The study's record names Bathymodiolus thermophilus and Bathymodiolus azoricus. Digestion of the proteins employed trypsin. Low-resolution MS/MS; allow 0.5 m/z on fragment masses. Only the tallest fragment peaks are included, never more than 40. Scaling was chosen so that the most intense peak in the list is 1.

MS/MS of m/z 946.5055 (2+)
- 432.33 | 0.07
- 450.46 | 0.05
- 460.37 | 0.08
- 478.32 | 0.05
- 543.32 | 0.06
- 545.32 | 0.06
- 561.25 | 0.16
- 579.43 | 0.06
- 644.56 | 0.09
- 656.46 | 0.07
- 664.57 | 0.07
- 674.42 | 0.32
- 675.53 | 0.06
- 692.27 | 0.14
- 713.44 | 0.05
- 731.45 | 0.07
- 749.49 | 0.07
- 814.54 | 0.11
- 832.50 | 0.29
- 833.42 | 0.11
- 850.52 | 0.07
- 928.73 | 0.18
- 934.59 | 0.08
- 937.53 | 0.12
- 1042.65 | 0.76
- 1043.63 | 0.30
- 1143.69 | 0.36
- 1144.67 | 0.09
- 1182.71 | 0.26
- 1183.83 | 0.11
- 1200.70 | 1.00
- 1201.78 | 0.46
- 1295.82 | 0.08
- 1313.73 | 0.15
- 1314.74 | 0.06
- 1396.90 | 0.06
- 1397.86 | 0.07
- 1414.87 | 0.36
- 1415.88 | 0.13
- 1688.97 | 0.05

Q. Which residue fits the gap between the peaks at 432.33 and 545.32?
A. The gap equals 112.99 and corresponds to leucine or isoleucine (L/I), which has a residue mass of 113.08.

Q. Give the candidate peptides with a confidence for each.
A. GSGYITLGTPDSVVLDLGK
Probability correct: 0.99

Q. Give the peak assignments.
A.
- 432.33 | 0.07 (y4)
- 450.46 | 0.05 (none)
- 460.37 | 0.08 (b5-H2O)
- 478.32 | 0.05 (b5)
- 543.32 | 0.06 (none)
- 545.32 | 0.06 (y5)
- 561.25 | 0.16 (b6-H2O)
- 579.43 | 0.06 (b6)
- 644.56 | 0.09 (y6)
- 656.46 | 0.07 (none)
- 664.57 | 0.07 (a7)
- 674.42 | 0.32 (b7-H2O)
- 675.53 | 0.06 (b7-H2O 13C)
- 692.27 | 0.14 (b7)
- 713.44 | 0.05 (none)
- 731.45 | 0.07 (b8-H2O)
- 749.49 | 0.07 (b8)
- 814.54 | 0.11 (none)
- 832.50 | 0.29 (b9-H2O)
- 833.42 | 0.11 (b9-H2O 13C)
- 850.52 | 0.07 (b9)
- 928.73 | 0.18 (none)
- 934.59 | 0.08 (none)
- 937.53 | 0.12 (p-H2O^2)
- 1042.65 | 0.76 (y10)
- 1043.63 | 0.30 (y10 13C)
- 1143.69 | 0.36 (y11)
- 1144.67 | 0.09 (y11 13C)
- 1182.71 | 0.26 (y12-H2O)
- 1183.83 | 0.11 (y12-H2O 13C)
- 1200.70 | 1.00 (y12)
- 1201.78 | 0.46 (y12 13C)
- 1295.82 | 0.08 (y13-H2O)
- 1313.73 | 0.15 (y13)
- 1314.74 | 0.06 (y13 13C)
- 1396.90 | 0.06 (y14-H2O)
- 1397.86 | 0.07 (y14-NH3)
- 1414.87 | 0.36 (y14)
- 1415.88 | 0.13 (y14 13C)
- 1688.97 | 0.05 (b17)